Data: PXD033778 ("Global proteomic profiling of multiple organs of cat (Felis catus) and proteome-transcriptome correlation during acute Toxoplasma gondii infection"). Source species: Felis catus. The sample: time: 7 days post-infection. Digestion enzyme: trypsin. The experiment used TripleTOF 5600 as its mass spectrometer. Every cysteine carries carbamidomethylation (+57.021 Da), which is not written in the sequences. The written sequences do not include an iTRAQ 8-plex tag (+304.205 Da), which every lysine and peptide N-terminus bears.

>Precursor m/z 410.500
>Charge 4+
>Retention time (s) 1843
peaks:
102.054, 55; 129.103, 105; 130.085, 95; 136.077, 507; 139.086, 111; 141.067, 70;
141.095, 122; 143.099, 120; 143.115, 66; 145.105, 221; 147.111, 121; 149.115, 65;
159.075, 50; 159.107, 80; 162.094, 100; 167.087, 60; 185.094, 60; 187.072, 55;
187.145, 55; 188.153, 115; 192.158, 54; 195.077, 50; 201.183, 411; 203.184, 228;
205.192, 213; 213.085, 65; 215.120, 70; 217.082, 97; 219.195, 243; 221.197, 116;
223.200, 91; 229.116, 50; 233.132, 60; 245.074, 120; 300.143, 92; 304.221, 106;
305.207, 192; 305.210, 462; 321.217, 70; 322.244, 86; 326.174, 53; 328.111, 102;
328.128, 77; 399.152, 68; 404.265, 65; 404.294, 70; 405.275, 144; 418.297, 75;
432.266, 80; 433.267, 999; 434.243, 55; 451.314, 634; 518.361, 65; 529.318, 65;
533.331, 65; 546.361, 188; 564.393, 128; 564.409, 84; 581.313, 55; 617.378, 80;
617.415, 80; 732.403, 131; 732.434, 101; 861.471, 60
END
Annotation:
405.275 a1
518.361 a2
546.361 b2
564.409 y2
732.434 b4
861.471 b5
What it could be:
#1 QLADETLLK (very strong)
Modified residues: only the fixed ones